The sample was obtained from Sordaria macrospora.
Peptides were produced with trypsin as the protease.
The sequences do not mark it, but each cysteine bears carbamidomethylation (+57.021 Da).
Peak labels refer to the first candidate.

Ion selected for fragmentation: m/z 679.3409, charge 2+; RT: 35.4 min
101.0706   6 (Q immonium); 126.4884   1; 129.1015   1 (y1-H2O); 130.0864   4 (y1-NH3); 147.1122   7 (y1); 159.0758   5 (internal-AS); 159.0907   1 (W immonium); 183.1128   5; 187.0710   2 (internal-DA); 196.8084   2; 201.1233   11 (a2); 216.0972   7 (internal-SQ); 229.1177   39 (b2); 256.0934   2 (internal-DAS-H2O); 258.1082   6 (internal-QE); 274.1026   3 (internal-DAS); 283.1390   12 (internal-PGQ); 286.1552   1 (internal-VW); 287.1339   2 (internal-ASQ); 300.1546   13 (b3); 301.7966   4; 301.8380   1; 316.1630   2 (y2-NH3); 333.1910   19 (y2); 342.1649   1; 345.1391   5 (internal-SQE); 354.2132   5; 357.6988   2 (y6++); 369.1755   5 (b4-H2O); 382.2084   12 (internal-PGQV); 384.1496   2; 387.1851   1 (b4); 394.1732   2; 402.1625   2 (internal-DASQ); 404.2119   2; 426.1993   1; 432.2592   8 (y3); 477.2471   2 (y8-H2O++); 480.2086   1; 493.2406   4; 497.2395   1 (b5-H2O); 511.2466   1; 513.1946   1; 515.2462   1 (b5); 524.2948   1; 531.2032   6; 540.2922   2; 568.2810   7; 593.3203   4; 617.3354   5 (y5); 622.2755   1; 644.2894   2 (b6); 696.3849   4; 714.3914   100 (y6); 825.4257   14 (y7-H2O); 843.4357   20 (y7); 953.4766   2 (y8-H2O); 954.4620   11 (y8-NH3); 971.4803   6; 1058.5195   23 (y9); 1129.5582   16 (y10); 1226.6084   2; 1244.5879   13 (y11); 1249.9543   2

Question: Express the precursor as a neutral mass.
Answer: Result 1356.667 Da; calc: (m/z − 1.00728) × 2.

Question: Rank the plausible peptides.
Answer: IDASQEPGQVWK (99%)

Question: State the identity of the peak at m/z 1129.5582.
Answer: m/z 1129.5582 = y10; the last 10 residues (ASQEPGQVWK), charge 1+.

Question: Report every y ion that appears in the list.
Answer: y1, y2, y3, y5, y6, y7, y9, y10 and y11.